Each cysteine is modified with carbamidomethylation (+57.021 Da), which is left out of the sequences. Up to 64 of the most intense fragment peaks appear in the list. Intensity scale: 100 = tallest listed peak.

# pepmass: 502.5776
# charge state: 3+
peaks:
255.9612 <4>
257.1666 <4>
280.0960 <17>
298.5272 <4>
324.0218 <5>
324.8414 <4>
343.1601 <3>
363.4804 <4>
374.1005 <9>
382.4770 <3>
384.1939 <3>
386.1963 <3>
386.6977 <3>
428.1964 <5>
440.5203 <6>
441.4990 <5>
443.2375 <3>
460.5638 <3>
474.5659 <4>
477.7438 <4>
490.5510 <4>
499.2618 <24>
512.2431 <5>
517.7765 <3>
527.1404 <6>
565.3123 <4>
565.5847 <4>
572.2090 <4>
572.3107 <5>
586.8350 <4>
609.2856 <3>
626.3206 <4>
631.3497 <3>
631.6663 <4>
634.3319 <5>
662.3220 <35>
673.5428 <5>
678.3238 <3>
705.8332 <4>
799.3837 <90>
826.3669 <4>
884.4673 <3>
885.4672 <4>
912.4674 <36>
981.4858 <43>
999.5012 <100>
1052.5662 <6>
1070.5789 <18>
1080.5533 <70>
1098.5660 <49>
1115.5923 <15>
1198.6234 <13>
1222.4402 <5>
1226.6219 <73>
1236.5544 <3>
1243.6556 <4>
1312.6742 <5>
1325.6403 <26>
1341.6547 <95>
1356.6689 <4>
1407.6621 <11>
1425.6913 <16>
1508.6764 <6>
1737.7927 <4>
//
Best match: NRLDYHISVQNM[Oxidation] - secure
Modified residues: oxidation on M12 | Chemical formula: C63H100N20O21S | Species: Mus musculus | Neutral mass: 1504.711 Da | Specificity: one end was not made by the enzyme | Residues whose order the peaks leave open: N1-D4, N11-M12
Peaks accounted for: 280.10 y2, 499.26 b4, 609.29 y10-H2O 2+, 634.33 a5, 662.32 b5, 799.38 b6, 884.47 a7, 912.47 b7, 981.49 b8-H2O, 999.50 b8, 1070.58 a9, 1080.55 b9-H2O, 1098.57 b9, 1198.62 a10, 1226.62 b10

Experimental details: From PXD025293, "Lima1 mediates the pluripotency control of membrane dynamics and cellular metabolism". The sample analysed here came from Mus musculus. Experimental condition: treatment: proximity-dependent biotinylation of Lima1 interactors; extract: anti-biotin antibody enrichment of biotinylated peptides. Cleavage enzyme: trypsin. The spectra were recorded on timsTOF Pro. Processing: isotope clusters collapsed and converted to charge 1; other peaks left as measured.